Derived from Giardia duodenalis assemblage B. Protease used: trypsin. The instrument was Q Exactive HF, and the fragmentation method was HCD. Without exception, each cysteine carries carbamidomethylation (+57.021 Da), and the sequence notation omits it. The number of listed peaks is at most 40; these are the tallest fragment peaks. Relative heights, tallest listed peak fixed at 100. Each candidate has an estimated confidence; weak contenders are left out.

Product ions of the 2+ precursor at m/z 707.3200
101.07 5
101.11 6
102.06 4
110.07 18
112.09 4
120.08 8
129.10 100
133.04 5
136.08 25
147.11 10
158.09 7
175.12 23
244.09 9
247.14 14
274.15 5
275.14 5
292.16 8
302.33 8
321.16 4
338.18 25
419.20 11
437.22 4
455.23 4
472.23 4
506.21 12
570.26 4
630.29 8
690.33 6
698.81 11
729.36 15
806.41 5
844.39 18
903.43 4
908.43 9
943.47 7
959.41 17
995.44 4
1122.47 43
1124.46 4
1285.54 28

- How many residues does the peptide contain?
  The peptide has 10 residues.

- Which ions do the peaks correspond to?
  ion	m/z
y1	175.12
y2	338.18
y4	630.29
y5	729.36
y6	844.39
y7	959.41
y8	1122.47
y9	1285.54
b2	292.16
b3	455.23
b4	570.26
y1-NH3	158.09
y2-NH3	321.16
b2-H2O	274.15
b2-NH3	275.14
b3-H2O	437.22
a1	101.11
parent-NH3++	698.81
E immonium	102.06
R-NH3 immonium	112.09
Y immonium	136.08

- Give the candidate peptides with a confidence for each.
  KYYDDVYEYR
Certainty: 99%
Close rivals: n/a

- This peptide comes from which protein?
  Cyclin-dependent kinases regulatory subunit (QR46_1143, A0A132NXP8), residues 14 to 23.